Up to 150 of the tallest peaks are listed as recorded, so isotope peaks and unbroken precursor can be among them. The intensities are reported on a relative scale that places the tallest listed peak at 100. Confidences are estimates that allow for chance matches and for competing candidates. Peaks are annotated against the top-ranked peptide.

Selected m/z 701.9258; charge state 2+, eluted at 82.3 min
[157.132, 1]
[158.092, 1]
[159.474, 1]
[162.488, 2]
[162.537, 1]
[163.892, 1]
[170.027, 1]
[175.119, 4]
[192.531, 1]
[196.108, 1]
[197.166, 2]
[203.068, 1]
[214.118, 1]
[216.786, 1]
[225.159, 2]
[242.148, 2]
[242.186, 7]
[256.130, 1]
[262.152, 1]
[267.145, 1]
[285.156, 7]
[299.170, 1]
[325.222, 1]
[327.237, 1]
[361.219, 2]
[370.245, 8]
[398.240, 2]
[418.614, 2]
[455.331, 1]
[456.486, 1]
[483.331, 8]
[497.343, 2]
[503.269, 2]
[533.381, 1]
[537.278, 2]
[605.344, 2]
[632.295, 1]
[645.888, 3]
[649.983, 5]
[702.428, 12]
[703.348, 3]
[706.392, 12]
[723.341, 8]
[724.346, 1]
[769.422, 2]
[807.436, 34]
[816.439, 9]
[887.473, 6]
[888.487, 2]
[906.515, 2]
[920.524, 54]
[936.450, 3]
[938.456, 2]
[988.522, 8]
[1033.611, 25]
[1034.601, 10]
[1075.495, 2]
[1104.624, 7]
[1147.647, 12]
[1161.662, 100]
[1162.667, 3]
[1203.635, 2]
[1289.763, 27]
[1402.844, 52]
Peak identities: y1 +R at 175.119 | y2 +S at 262.152 | y3 +V at 361.219 | y5 +ML at 605.344 | y6 +T at 706.392 | y7 +T at 807.436 | y8 +L at 920.524 | y9 +I at 1033.611 | y11 +GA at 1161.662 | y12 +K at 1289.763 | b2 +LK at 242.186 | b4 +GA at 370.245 | b5 +I at 483.331 | y1-NH3 at 158.092 | b2-NH3 at 225.159 | a5 at 455.331 | parent at 1402.844 | GAI internal at 242.148 | y11 M+1 at 1162.667
Leading candidate: LKGAILTTMLVSR
Probability: 99%
Modifications: none
Error: -0.5 ppm
Cleavages seen: 10 of 12
Measured neutral mass: 1401.837 Da

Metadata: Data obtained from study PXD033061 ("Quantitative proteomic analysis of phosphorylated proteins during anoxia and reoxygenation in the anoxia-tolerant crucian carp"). organism=Carassius carassius. The study asks how protein phosphorylation in the brain and liver of the anoxia-tolerant crucian carp changes during anoxia and reoxygenation. Fish were kept 5 days in normoxia, 5 days in anoxia, or 5 days in anoxia followed by 1 day of reoxygenation, and phosphopeptides were quantified label-free. This deposit holds only brain runs. Enzyme: trypsin. Instrument = Q Exactive.